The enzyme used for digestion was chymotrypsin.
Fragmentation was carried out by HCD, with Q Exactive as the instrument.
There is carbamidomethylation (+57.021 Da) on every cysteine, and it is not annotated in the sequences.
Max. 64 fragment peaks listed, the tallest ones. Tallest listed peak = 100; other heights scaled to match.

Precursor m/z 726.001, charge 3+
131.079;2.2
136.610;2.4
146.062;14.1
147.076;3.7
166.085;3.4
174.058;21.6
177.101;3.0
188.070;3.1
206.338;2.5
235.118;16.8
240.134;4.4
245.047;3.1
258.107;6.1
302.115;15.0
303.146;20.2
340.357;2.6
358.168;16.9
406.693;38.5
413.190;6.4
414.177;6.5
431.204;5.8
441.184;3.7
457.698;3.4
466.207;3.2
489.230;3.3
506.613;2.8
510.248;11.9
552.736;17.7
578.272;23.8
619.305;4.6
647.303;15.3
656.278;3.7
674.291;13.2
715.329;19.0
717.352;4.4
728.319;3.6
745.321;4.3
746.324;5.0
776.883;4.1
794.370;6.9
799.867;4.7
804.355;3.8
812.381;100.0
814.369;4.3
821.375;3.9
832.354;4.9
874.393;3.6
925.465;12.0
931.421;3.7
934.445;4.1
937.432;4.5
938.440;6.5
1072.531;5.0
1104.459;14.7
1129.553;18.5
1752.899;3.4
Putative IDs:
#1 [Acetyl]-MQEKDASSQGFLPHFQHF (confidence 0.99)
PTMs: acetylation on the N-terminus | Matched intensity: 82% | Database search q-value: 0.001 | Neutral mass: 2174.981 Da
Peak labels:
812.381: y6
406.693: y6^2+
578.272: y4
174.058: b1
303.146: y2
715.329: y5
1129.553: y9
552.736: b10^2+
358.168: y5^2+
235.118: internal PH
647.303: internal PHFQH
302.115: b2
1104.459: b10
146.062: a1
674.291: b5
925.465: y7
510.248: internal PHFQ
414.177: y3-17
413.190: y3-18
258.107: internal QE
431.204: y3
1072.531: y8
832.354: b7
799.867: b14^2+
937.432: b16^2+
745.321: b6
804.355: a7
656.278: b5-18
166.085: y1